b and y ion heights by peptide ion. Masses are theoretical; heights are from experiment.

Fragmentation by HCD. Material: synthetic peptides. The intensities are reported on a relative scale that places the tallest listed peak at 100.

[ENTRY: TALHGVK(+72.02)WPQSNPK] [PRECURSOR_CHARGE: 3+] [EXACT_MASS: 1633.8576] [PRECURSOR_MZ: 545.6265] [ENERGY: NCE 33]
1) m/z 147.113: 6 [y1]
2) m/z 173.092: 4 [b2]
3) m/z 244.166: 13 [y2]
4) m/z 335.680: 36 [y6++]
5) m/z 358.208: 6 [y3]
6) m/z 390.224: 4 [b7++]
7) m/z 423.235: 9 [b4]
8) m/z 428.719: 1 [y7++]
9) m/z 445.241: 20 [y4]
10) m/z 480.257: 13 [b5]
11) m/z 483.264: 2 [b8++]
12) m/z 531.790: 1 [b9++]
13) m/z 573.299: 16 [y5]
14) m/z 579.325: 27 [b6]
15) m/z 670.352: 100 [y6]
16) m/z 675.352: 5 [y11++]
17) m/z 779.441: 48 [b7]
18) m/z 856.431: 10 [y7]
19) m/z 965.520: 8 [b8]
20) m/z 1212.637: 1 [y10]
END

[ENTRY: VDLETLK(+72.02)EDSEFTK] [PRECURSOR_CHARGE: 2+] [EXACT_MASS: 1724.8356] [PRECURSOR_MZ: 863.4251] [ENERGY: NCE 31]
1) m/z 147.113: 100 [y1]
2) m/z 215.103: 23 [b2]
3) m/z 248.160: 20 [y2]
4) m/z 328.187: 35 [b3]
5) m/z 395.229: 25 [y3]
6) m/z 457.229: 25 [b4]
7) m/z 528.248: 12 [y8++]
8) m/z 558.277: 18 [b5]
9) m/z 584.790: 3 [y9++]
10) m/z 611.304: 29 [y5]
11) m/z 635.314: 15 [y10++]
12) m/z 671.361: 8 [b6]
13) m/z 726.330: 24 [y6]
14) m/z 739.849: 5 [b12++]
15) m/z 855.373: 96 [y7]
16) m/z 1055.489: 43 [y8]
17) m/z 1202.579: 13 [b10]
18) m/z 1269.621: 41 [y10]
19) m/z 1398.663: 15 [y11]
20) m/z 1626.775: 4 [y13]
END

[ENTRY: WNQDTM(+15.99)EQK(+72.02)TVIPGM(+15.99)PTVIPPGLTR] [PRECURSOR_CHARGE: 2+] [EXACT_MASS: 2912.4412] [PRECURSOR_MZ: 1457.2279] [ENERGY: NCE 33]
1) m/z 175.119: 14 [y1]
2) m/z 543.325: 6 [y5]
3) m/z 640.378: 100 [y6]
4) m/z 753.462: 7 [y7]
5) m/z 1050.631: 20 [y10]
6) m/z 1351.740: 46 [y13]
7) m/z 1464.824: 5 [y14]
8) m/z 1664.940: 7 [y16]
END

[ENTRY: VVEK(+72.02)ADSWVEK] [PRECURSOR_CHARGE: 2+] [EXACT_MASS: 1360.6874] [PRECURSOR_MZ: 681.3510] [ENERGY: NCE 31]
1) m/z 147.113: 57 [y1]
2) m/z 199.144: 83 [b2]
3) m/z 276.155: 34 [y2]
4) m/z 328.187: 22 [b3]
5) m/z 375.224: 19 [y3]
6) m/z 401.203: 15 [b7++]
7) m/z 517.761: 14 [y8++]
8) m/z 528.303: 12 [b4]
9) m/z 561.303: 21 [y4]
10) m/z 582.283: 13 [y9++]
11) m/z 631.817: 6 [y10++]
12) m/z 648.335: 39 [y5]
13) m/z 763.362: 39 [y6]
14) m/z 801.399: 5 [b7]
15) m/z 834.399: 100 [y7]
16) m/z 1034.515: 42 [y8]
17) m/z 1163.558: 78 [y9]
18) m/z 1262.626: 1 [y10]
END

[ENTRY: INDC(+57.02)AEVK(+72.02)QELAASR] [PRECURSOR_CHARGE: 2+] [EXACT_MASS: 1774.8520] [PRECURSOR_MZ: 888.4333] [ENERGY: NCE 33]
1) m/z 175.119: 52 [y1]
2) m/z 228.134: 17 [b2]
3) m/z 262.151: 16 [y2]
4) m/z 333.188: 34 [y3]
5) m/z 343.161: 25 [b3]
6) m/z 404.225: 34 [y4]
7) m/z 517.309: 28 [y5]
8) m/z 646.352: 22 [y6]
9) m/z 774.410: 64 [y7]
10) m/z 974.527: 100 [y8]
11) m/z 1073.595: 76 [y9]
12) m/z 1202.638: 62 [y10]
13) m/z 1273.675: 42 [y11]
END

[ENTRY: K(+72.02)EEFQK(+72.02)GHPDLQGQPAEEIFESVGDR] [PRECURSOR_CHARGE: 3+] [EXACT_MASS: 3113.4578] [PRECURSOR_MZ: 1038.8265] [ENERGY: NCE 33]
1) m/z 175.119: 54 [y1]
2) m/z 330.166: 25 [b2]
3) m/z 459.209: 51 [b3]
4) m/z 809.379: 67 [y7]
5) m/z 922.463: 41 [y8]
6) m/z 1051.505: 41 [y9]
7) m/z 1180.548: 34 [y10]
8) m/z 1348.638: 100 [y12]
9) m/z 1533.718: 26 [y14]
END

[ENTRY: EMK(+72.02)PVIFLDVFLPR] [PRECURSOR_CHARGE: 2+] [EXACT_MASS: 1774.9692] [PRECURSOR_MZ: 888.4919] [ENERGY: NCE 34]
1) m/z 175.119: 22 [y1]
2) m/z 272.172: 14 [y2]
3) m/z 461.206: 25 [b3]
4) m/z 532.324: 7 [y4]
5) m/z 631.393: 25 [y5]
6) m/z 746.420: 15 [y6]
7) m/z 859.504: 13 [y7]
8) m/z 1006.572: 40 [y8]
9) m/z 1119.656: 33 [y9]
10) m/z 1218.724: 9 [y10]
11) m/z 1315.777: 100 [y11]
END

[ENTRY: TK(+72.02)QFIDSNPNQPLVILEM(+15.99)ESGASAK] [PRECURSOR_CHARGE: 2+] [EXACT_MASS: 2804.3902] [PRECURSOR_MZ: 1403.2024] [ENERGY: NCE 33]
1) m/z 147.113: 17 [y1]
2) m/z 302.171: 72 [b2]
3) m/z 430.230: 100 [b3]
4) m/z 433.241: 20 [y5]
5) m/z 520.273: 39 [y6]
6) m/z 577.298: 63 [b4]
7) m/z 690.382: 19 [b5]
8) m/z 796.351: 23 [y8]
9) m/z 925.393: 34 [y9]
10) m/z 1038.477: 33 [y10]
11) m/z 1151.561: 41 [y11]
12) m/z 1460.766: 64 [y14]
END

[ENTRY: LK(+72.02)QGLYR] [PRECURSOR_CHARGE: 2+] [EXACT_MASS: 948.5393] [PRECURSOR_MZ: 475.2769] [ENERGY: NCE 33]
1) m/z 175.119: 15 [y1]
2) m/z 314.207: 17 [b2]
3) m/z 338.182: 8 [y2]
4) m/z 418.735: 6 [y6++]
5) m/z 442.266: 2 [b3]
6) m/z 451.266: 2 [y3]
7) m/z 499.287: 1 [b4]
8) m/z 508.288: 41 [y4]
9) m/z 636.346: 100 [y5]
10) m/z 836.462: 37 [y6]
END

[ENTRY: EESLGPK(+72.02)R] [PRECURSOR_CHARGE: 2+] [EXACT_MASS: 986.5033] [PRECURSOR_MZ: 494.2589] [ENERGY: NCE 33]
1) m/z 175.119: 30 [y1]
2) m/z 259.092: 7 [b2]
3) m/z 265.158: 4 [y4++]
4) m/z 321.700: 3 [y5++]
5) m/z 346.124: 3 [b3]
6) m/z 365.216: 1 [y6++]
7) m/z 375.235: 13 [y2]
8) m/z 472.288: 28 [y3]
9) m/z 516.230: 4 [b5]
10) m/z 529.309: 100 [y4]
11) m/z 642.393: 15 [y5]
12) m/z 729.425: 40 [y6]
13) m/z 858.468: 2 [y7]
END

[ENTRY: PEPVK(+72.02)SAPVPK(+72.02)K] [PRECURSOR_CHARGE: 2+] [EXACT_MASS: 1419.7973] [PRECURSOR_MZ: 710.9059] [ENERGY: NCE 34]
1) m/z 147.113: 6 [y1]
2) m/z 227.103: 25 [b2]
3) m/z 324.155: 5 [b3]
4) m/z 347.229: 8 [y2]
5) m/z 423.224: 6 [b4]
6) m/z 439.735: 1 [b8++]
7) m/z 444.282: 100 [y3]
8) m/z 499.798: 3 [y8++]
9) m/z 543.350: 2 [y4]
10) m/z 549.332: 2 [y9++]
11) m/z 597.858: 34 [y10++]
12) m/z 623.340: 6 [b5]
13) m/z 640.403: 25 [y5]
14) m/z 662.380: 1 [y11++]
15) m/z 710.372: 12 [b6]
16) m/z 781.409: 6 [b7]
17) m/z 798.472: 24 [y7]
18) m/z 878.462: 2 [b8]
19) m/z 977.530: 6 [b9]
20) m/z 998.588: 26 [y8]
21) m/z 1097.656: 5 [y9]
22) m/z 1194.709: 34 [y10]
23) m/z 1274.699: 1 [b11]
24) m/z 1323.752: 2 [y11]
END

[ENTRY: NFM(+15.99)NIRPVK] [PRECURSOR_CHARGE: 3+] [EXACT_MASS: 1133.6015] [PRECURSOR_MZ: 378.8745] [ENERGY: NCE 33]
1) m/z 147.113: 98 [y1]
2) m/z 246.181: 12 [y2]
3) m/z 250.171: 10 [y4++]
4) m/z 306.713: 15 [y5++]
5) m/z 343.234: 57 [y3]
6) m/z 363.735: 31 [y6++]
7) m/z 437.252: 23 [y7++]
8) m/z 499.335: 58 [y4]
9) m/z 612.419: 53 [y5]
10) m/z 726.462: 100 [y6]
END